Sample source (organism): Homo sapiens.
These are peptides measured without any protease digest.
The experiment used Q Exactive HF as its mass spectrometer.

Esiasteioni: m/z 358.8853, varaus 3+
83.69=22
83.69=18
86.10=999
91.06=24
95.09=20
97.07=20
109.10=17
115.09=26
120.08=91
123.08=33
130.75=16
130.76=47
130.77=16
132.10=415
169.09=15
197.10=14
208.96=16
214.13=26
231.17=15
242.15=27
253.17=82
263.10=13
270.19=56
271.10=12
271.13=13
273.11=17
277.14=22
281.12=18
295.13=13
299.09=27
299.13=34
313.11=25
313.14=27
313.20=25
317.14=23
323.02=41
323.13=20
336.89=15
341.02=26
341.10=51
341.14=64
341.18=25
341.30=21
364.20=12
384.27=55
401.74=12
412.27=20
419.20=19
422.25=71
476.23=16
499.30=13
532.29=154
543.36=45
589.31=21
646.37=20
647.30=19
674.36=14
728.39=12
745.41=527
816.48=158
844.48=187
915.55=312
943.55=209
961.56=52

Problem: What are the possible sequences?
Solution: LRFDGRVVL
Estimated probability: 0.99

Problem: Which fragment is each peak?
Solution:
- 86.10: imm L/I
- 120.08: imm F
- 132.10: y1
- 214.13: GR internal
- 231.17: y2
- 253.17: b2-NH3
- 263.10: FD internal
- 270.19: b2
- 313.20: GRV internal
- 364.20: b6-H2O++
- 412.27: GRVV internal
- 419.20: RFD internal
- 476.23: RFDG internal
- 532.29: b4
- 543.36: y5
- 589.31: b5
- 728.39: b6-NH3
- 745.41: b6
- 816.48: a7
- 844.48: b7
- 915.55: a8
- 943.55: b8
- 961.56: y8

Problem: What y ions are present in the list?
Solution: y1, y2, y5 and y8.

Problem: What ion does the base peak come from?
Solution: At m/z 86.10 the ion is imm L/I, which denotes the immonium ion of leucine or isoleucine.